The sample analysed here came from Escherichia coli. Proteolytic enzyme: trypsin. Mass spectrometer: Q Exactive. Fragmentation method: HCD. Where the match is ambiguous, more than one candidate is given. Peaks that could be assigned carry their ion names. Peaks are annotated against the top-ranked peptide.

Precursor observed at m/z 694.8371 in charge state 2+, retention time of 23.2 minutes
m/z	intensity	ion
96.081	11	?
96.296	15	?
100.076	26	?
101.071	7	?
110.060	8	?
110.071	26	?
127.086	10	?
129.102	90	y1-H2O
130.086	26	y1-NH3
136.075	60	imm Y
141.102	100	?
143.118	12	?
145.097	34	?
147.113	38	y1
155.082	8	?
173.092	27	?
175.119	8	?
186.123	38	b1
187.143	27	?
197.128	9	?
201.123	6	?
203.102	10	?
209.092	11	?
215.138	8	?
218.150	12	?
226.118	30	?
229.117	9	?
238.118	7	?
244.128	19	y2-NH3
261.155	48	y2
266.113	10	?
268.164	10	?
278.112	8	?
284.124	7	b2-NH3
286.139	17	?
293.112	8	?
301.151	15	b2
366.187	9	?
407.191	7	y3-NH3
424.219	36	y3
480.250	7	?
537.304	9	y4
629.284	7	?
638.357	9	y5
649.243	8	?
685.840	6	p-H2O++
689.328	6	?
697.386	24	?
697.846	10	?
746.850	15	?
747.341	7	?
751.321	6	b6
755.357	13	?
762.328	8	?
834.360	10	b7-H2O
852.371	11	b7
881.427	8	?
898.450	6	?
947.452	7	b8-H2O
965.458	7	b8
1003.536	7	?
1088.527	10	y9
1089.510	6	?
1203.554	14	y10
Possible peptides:
1. [Carbamidomethyl]-KDGTYETIYNK (confidence 60%)
2. K[Carbamidomethyl]DGTYETIYNK (confidence 25%)
Positional isomers that this scan does not fully resolve.
Protein: Putative ABC transporter arginine-binding protein 2 (artI, P30859)